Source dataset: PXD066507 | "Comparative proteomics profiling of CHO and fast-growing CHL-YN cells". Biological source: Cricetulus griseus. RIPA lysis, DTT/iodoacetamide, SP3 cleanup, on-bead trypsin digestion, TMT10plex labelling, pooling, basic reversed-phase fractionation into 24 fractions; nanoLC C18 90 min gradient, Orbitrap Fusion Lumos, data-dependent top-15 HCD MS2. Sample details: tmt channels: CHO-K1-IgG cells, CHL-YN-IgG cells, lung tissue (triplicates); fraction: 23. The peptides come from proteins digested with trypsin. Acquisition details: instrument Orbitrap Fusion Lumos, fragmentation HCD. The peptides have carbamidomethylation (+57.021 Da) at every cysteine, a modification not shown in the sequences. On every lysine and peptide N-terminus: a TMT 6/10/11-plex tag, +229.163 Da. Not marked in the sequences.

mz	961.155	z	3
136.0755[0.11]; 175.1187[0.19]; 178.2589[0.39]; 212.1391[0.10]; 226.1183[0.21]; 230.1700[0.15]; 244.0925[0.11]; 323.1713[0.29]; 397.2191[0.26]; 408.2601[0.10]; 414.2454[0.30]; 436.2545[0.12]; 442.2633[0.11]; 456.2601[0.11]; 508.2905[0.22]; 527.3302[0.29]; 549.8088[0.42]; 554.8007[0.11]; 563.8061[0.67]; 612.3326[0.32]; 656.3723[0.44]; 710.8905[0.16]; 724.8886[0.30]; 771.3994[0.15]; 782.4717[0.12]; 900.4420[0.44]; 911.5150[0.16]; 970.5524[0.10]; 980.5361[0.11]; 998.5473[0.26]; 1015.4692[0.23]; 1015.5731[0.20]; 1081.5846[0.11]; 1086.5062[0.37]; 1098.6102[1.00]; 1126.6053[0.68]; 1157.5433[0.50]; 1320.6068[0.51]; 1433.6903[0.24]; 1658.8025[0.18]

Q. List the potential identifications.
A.
1. IRGPEESQPPQLYAADEDELPAAR (prob. 99%)

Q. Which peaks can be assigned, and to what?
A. 1098.6102 -> a8, 1126.6053 -> b8, 563.8061 -> b8++, 1320.6068 -> y12, 1157.5433 -> y11, 900.4420 -> y8, 656.3723 -> y6, 1086.5062 -> y10, 612.3326 -> b9++, 414.2454 -> y4, 724.8886 -> b11++, 527.3302 -> y5, 323.1713 -> internal QPP, 998.5473 -> b7, 397.2191 -> y4-NH3, 1433.6903 -> y13, 1015.4692 -> y9, 226.1183 -> internal QP, 175.1187 -> y1, 1658.8025 -> y15, 911.5150 -> b6, 230.1700 -> whole tag, 771.3994 -> y7, 436.2545 -> internal PPQL, 782.4717 -> b5, 980.5361 -> b7-H2O, 456.2601 -> b6++, 554.8007 -> b8-H2O++, 136.0755 -> imm. Y, 970.5524 -> a7

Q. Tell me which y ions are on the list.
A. y1, y4, y5, y6, y7, y8, y9, y10, y11, y12, y13 and y15.

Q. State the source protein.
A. Exosome complex component MTR3 (Exosc6, A0A8C2LEA3), residues 8 to 31.